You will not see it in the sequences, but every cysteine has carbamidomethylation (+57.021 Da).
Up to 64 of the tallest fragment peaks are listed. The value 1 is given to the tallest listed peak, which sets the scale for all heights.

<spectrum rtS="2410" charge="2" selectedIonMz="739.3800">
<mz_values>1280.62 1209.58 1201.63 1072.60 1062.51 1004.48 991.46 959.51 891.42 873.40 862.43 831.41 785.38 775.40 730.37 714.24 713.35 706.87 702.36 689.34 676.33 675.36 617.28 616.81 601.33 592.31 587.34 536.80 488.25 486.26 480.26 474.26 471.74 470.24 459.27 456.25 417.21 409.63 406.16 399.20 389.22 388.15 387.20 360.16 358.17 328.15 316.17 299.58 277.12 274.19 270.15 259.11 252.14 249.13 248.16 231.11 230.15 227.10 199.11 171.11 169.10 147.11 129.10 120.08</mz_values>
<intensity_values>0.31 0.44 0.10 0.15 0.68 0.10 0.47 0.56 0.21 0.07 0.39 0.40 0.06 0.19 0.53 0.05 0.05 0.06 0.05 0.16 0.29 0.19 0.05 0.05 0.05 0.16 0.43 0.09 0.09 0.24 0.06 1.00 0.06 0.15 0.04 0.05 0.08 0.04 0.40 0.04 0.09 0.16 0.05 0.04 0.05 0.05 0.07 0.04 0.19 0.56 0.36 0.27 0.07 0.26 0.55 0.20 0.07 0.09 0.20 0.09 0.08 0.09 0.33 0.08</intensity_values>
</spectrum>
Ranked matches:
* EFQ[+0.9840]IKEDIPETK (prob. 0.99)
Modified residues: deamidation on Q3 | Elemental formula: C66H104N14O24 | Calculated monoisotopic mass: 1476.7348 Da | Precursor error: +7.2 ppm | Protein's organism: Homo sapiens | Observed mass: 1476.745 Da
Fragment matches:
  474.26 y4+
  959.51 y8+
  248.16 y2+
  730.37 parent-H2O++
  587.34 y5+
  831.41 y7+
  406.16 b3+
  129.10 y1-H2O+
  259.11 b2-H2O+
  249.13 a2+
  486.26 int(IKED)
  891.42 b7+
  199.11 int(PE-CO)
  277.12 b2+
  388.15 b3-H2O+
  592.31 y10-H2O++
  1072.60 y9+
  1201.63 y10+
  227.10 int(PE)
  147.11 y1+
  536.80 y9++
  120.08 F immonium
  873.40 b7-H2O+
  230.15 y2-H2O+
  471.74 y8-NH3++
  480.26 y8++
  456.25 y4-H2O+
  702.36 y6+
  328.15 int(PET)
  601.33 y10++

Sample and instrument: In terms of species, the sample is from Homo sapiens. Peptides were generated by digestion with trypsin. For these spectra the fragmentation method was HCD.